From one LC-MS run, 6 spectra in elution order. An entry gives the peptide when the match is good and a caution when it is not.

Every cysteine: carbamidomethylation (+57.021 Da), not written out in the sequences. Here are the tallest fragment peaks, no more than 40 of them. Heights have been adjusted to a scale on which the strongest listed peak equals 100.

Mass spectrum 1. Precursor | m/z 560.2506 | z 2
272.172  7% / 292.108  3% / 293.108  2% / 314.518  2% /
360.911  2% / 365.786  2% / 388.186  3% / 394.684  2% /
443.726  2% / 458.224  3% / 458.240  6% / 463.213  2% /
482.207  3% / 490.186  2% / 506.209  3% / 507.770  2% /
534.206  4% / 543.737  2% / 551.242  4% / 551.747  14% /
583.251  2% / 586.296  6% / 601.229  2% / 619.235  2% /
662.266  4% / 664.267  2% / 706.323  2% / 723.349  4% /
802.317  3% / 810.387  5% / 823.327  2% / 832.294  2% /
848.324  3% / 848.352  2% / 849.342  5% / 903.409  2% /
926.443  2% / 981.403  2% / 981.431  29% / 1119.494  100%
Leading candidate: HDERYM(+15.99)PR, low, 60%; alternatively other, low, 40%
Annotated peaks: 272.17: y2+, 848.32: b6+, 551.24: prec-H2O++, 551.75: prec-NH3++, 1119.49: prec+
Apparently also in the isolation window: HGNSHQGEPR, charge 2, m/z 559.76; its peaks: 458.24: y4+, 586.30: y5+, 723.35: y6+, 810.39: y7+

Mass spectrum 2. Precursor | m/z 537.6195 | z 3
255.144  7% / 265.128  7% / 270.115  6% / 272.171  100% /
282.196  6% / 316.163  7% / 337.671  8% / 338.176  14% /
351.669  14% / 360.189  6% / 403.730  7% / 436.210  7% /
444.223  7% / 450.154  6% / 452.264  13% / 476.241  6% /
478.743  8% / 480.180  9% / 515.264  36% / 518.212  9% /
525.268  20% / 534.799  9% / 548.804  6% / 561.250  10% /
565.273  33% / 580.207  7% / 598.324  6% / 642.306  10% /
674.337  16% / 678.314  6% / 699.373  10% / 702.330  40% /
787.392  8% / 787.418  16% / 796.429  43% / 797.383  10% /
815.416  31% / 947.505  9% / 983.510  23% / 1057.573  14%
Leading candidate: IAHDQHLPALAGDPR, medium, 65%; alternatively IAHDQHLPAIAGDPR, very low, 35%
Mass alone cannot separate the I and L versions.
Annotated peaks (first sequence): 272.17: y2+, 444.22: y4+, 515.26: y5+, 699.37: y7+, 796.43: y8+, 476.24: y13+++, 565.27: b5+, 702.33: b6+, 351.67: b6++, 815.42: b7+, 983.51: b9+, 548.80: b10++, 255.14: y2-NH3+, 674.34: a6+, 787.42: a7+, 518.21: internal HDQH, 525.27: internal PALAGD

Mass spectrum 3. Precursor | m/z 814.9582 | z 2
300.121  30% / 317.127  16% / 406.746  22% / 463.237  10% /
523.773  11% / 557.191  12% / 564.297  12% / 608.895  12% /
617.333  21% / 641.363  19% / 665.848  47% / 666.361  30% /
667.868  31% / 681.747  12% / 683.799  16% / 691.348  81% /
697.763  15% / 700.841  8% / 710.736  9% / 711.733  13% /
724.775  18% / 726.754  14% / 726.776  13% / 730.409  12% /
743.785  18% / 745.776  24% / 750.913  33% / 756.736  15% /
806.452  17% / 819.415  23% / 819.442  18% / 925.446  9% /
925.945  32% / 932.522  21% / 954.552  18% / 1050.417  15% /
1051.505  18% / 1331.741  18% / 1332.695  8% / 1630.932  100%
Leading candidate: VAKPSDVLKEGQMVK, fairly high, 90%
Explained intensity: 29% | Bonds covered: 5 of 14 | From protein: Polyribonucleotide nucleotidyltransferase (pnp, B8GWZ0) | Taxon: Caulobacter vibrioides
Annotated peaks: 691.35: y6+, 819.44: y7+, 932.52: y8+, 617.33: y11++, 665.85: y12++, 806.45: prec-NH3++, 300.12: internal PSD, 317.13: internal GQM

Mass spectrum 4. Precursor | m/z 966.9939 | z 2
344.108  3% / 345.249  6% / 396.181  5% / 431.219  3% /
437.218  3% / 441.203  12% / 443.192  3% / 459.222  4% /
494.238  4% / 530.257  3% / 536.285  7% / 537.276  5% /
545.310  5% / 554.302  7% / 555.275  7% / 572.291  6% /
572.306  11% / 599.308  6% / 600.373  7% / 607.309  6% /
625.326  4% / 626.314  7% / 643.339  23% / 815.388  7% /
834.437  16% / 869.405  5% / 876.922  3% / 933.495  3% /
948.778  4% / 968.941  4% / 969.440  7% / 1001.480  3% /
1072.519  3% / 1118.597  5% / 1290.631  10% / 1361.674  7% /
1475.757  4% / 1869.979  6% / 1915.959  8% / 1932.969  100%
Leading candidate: NGSTVIAGDGQVSM(+15.99)GPTVVK, fairly high, 90%
Explained intensity: 69% | Bonds covered: 8 of 19 | From protein: ATP-dependent protease subunit HslV (hslV, Q9A239) | Taxon: Caulobacter vibrioides
Annotated peaks: 345.25: y3+, 600.37: y6+, 834.44: y8+, 933.50: y9+, 1118.60: y11+, 1290.63: y13+, 1361.67: y14+, 459.22: b5+, 572.31: b6+, 643.34: b7+, 815.39: b9+, 441.20: b5-H2O+, 554.30: b6-H2O+, 555.28: b6-NH3+, 625.33: b7-H2O+, 626.31: b7-NH3+, 1932.97: prec+

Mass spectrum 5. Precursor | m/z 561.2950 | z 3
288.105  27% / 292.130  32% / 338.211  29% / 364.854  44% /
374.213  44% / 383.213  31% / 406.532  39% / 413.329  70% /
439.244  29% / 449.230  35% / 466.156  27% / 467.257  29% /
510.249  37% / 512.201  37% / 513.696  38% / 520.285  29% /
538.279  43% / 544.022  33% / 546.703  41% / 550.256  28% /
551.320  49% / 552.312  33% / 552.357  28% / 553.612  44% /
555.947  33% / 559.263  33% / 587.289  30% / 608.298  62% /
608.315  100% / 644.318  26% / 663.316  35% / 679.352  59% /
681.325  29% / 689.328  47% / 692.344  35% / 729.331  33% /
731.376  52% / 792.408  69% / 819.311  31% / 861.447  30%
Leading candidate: IAQLTAYQNAAYAQR, low, 60%; alternatively other, low, 40%
Annotated peaks: 374.21: y3+, 608.32: y5+, 679.35: y6+

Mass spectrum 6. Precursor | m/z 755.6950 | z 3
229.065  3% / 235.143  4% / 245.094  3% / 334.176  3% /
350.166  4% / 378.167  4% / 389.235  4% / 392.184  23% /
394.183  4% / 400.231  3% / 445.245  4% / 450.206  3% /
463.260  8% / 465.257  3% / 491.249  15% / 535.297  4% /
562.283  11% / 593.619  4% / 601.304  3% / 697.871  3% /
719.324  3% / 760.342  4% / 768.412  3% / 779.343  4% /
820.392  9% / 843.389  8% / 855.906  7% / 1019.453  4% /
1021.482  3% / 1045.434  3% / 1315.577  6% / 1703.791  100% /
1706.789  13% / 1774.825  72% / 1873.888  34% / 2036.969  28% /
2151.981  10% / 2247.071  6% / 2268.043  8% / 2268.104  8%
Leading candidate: LDYVAPM(+15.99)NQEHAFCLAIEK, fairly high, 90%
Explained intensity: 71% | Bonds covered: 6 of 18 | From protein: NADH-quinone oxidoreductase subunit D (nuoD, Q9A6X4) | Taxon: Caulobacter vibrioides
Annotated peaks: 389.24: y3+, 1703.79: y14+, 1774.83: y15+, 1873.89: y16+, 2036.97: y17+, 2151.98: y18+, 392.18: b3+, 491.25: b4+, 562.28: b5+, 843.39: y14-H2O++, 245.09: internal PM(+15.99), 334.18: internal YVA, 378.17: internal DYV

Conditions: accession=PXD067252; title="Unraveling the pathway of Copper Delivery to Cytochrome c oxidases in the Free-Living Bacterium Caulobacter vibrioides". The sample under study is from Caulobacter vibrioides NA1000. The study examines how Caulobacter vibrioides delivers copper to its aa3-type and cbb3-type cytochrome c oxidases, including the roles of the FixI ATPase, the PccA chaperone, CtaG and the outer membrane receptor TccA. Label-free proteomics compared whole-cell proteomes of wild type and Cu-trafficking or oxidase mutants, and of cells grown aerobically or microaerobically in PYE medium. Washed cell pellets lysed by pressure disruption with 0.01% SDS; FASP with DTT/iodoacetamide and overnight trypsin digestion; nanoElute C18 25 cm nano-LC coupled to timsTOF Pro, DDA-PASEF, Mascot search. Sample conditions: strain: NA1000; material: whole cells. enzyme=trypsin. Measurements were performed with timsTOF Pro as the instrument.